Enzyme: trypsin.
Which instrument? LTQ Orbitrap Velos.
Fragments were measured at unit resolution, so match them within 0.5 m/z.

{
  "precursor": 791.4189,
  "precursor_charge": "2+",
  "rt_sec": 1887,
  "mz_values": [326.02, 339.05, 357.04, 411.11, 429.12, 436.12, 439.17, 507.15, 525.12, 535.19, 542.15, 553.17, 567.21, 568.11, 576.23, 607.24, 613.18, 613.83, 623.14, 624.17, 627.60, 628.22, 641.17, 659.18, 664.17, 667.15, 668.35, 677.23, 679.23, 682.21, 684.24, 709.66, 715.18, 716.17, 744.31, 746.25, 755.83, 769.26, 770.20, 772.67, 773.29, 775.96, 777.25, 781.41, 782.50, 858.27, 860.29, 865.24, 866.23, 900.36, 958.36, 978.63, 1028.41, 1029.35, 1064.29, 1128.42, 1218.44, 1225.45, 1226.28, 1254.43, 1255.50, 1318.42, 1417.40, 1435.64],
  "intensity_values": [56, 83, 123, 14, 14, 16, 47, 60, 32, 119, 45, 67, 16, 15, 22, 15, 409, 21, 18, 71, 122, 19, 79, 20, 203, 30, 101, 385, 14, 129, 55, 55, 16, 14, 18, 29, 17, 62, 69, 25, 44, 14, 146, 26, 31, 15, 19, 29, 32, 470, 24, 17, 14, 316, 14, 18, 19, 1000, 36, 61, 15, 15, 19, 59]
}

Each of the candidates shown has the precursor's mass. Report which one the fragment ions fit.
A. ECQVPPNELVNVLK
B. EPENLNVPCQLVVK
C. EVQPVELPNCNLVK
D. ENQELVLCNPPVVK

C, which is EVQPVELPNCNLVK. For the b and y ions, the match counts are 1 for A, 3 for B, 11 for C and 2 for D.

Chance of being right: 99%
Ions assigned:
- 339.05: b3-H2O
- 357.04: b3
- 525.12: a5
- 535.19: b5-H2O
- 553.17: b5
- 576.23: y5
- 613.18: y11 2+
- 664.17: b6-H2O
- 668.35: y12-H2O 2+
- 677.23: y12 2+
- 682.21: b6
- 769.26: y7-H2O
- 770.20: y7-NH3
- 777.25: b7-H2O
- 782.50: precursor-H2O 2+
- 900.36: y8
- 1029.35: y9
- 1225.45: y11
- 1226.28: y11 13C